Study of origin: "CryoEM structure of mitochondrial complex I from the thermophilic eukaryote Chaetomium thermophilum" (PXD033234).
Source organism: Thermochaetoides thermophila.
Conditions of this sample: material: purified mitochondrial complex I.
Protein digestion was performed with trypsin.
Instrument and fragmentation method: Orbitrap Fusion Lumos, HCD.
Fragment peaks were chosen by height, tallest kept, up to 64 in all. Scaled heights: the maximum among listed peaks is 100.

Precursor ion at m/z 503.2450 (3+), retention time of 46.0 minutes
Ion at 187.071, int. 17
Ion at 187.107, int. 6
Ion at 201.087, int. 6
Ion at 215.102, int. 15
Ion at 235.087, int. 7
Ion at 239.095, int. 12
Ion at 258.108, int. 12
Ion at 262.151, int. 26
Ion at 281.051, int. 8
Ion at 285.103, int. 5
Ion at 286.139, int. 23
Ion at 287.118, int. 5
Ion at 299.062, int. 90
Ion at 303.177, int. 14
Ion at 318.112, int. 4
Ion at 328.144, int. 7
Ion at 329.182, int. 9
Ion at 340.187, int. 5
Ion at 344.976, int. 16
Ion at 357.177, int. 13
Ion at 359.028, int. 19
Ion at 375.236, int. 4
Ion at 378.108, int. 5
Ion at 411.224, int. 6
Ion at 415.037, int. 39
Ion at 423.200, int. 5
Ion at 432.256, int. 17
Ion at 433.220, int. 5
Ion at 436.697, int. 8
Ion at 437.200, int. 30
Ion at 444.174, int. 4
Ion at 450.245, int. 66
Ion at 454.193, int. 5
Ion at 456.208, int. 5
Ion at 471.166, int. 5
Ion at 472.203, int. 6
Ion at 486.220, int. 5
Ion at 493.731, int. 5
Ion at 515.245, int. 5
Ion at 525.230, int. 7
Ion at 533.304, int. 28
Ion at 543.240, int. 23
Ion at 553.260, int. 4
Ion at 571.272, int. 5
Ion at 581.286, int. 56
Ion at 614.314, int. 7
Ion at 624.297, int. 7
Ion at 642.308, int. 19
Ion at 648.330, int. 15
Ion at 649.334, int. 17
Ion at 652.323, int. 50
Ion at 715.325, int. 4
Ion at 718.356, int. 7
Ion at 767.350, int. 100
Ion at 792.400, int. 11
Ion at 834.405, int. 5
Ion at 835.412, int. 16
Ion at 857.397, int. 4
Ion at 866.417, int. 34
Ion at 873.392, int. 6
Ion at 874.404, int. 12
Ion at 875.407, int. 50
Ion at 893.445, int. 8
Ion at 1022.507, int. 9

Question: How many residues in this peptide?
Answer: Its length is 14 residues.

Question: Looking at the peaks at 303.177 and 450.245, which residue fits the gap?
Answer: The gap comes to 147.068. The residue that fits is phenylalanine (F), residue mass 147.068.

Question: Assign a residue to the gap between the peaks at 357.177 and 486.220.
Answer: Difference 129.043, in line with glutamate (E) (residue mass 129.043).

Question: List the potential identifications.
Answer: ADVAEGVVDAMFQR - 99%

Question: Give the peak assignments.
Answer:
767.350: y6
450.245: y3
581.286: y4
652.323: y5
866.417: y7
543.240: b6
286.139: b3
642.308: b7
187.071: b2
215.102: DV internal
303.177: y2
357.177: b4
258.108: AEG internal
329.182: a4
1022.507: y9
525.230: b6-H2O
614.314: a7
624.297: b7-H2O
201.087: AE internal
187.107: DV-CO internal
433.220: y3-NH3
486.220: b5
515.245: a6
318.112: DAM internal

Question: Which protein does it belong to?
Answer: Putative integral membrane protein (CTHT_0001930, G0RZ72, Chaetomium thermophilum), residues 449 to 462.

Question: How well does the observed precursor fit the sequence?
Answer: Since the calculated m/z is 503.2452, the error works out to -0.3 ppm.

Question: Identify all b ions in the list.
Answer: b2, b3, b4, b5, b6 and b7.